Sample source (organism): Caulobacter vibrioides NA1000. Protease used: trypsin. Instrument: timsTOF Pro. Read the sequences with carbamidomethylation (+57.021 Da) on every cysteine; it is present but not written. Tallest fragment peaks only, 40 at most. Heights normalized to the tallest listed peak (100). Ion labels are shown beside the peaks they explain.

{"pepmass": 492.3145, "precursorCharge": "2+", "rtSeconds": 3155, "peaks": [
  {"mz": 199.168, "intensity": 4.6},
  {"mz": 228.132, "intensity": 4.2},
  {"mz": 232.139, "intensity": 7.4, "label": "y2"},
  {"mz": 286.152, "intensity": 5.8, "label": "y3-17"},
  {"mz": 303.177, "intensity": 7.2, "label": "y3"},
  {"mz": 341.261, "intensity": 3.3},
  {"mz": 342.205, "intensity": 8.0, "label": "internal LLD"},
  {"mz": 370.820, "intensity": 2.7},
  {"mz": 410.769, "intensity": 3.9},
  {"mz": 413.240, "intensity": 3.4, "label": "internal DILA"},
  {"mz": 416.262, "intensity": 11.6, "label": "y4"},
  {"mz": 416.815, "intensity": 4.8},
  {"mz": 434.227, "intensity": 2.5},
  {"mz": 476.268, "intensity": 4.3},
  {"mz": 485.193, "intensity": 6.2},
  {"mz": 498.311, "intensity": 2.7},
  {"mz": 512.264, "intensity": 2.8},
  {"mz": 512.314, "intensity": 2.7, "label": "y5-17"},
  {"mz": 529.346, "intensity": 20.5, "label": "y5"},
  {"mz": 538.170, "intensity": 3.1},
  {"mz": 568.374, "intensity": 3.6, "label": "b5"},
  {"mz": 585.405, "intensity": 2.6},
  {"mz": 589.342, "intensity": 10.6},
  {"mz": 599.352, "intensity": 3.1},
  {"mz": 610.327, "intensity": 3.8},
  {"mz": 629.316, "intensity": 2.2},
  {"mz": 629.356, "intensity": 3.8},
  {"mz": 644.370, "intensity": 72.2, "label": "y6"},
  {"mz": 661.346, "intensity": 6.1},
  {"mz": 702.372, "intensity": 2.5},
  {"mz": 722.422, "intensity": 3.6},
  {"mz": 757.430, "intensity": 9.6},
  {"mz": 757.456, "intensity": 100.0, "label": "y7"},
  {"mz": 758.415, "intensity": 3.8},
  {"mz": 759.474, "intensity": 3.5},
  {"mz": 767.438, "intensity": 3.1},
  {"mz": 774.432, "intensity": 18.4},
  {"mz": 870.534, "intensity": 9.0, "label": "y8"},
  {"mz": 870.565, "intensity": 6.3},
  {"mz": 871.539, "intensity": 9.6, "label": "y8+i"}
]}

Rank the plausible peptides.
LLLDILAGR
Est. probability: 0.99
Next best: -

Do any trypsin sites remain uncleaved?
None.